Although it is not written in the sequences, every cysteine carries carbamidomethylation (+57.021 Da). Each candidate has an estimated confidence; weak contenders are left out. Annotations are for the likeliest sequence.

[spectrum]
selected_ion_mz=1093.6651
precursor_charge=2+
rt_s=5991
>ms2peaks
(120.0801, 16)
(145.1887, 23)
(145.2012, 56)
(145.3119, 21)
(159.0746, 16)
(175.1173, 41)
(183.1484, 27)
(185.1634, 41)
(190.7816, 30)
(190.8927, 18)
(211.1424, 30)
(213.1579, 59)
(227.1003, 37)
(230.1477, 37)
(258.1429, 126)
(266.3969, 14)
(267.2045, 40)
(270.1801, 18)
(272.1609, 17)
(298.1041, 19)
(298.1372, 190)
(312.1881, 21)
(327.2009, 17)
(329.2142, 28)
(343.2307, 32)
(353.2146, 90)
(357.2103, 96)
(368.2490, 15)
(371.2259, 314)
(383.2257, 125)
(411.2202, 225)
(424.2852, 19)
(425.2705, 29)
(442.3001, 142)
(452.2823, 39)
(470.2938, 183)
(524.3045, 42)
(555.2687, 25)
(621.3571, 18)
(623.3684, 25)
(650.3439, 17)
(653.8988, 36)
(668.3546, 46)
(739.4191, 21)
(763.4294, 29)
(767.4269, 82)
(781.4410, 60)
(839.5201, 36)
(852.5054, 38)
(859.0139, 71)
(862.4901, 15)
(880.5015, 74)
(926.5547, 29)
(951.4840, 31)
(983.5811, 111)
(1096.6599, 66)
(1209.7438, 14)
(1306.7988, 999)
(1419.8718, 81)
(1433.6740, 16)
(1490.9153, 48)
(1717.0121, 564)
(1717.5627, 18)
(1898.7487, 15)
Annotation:
m/z 1306.7988: y12
m/z 1717.0121: y16
m/z 371.2259: b4
m/z 411.2202: int. PEAI
m/z 298.1372: int. PEA
m/z 470.2938: b5
m/z 442.3001: a5
m/z 258.1429: int. VTG
m/z 983.5811: y9
m/z 357.2103: int. VTGV
m/z 353.2146: b4-H2O
m/z 767.4269: b8
m/z 1419.8718: y13
m/z 880.5015: b9
m/z 859.0139: y16++
m/z 1096.6599: y10
m/z 213.1579: b2
m/z 1490.9153: y14
m/z 175.1173: y1
m/z 185.1634: a2
m/z 452.2823: b5-H2O
m/z 852.5054: a9
m/z 227.1003: int. PE
m/z 839.5201: y7
m/z 653.8988: y12++
m/z 343.2307: a4
m/z 211.1424: int. IP
m/z 926.5547: y8
m/z 183.1484: int. IP-CO
m/z 621.3571: int. PEAIPI
m/z 159.0746: int. TG
m/z 862.4901: b9-H2O
m/z 1209.7438: y11
Leading candidate: IVTGVPEAIPIIGSPLVELLR, 98%
Formula: C102H176N24O28
Bond coverage: 12 of 20
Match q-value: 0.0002
Source protein: Cytochrome b6 (petB, P06248)
Protein positions: 150-170
Observed mass: 2185.316 Da

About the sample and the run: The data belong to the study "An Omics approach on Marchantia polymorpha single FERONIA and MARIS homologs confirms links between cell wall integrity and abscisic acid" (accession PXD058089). Source organism: Marchantia polymorpha. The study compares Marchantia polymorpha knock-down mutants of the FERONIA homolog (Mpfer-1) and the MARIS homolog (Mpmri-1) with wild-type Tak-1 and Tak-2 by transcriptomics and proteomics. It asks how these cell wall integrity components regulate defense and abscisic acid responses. Sample details: run type: fraction series; material: thallus with rhizoids; pooled conditions: Tak-1, Tak-2, Mpfer-1, Mpmri-1; extract: strong cation exchange fractionation; fraction: SCX fraction 7. The digesting enzyme was trypsin. MS2 spectra: HCD, acquired on Q Exactive Plus.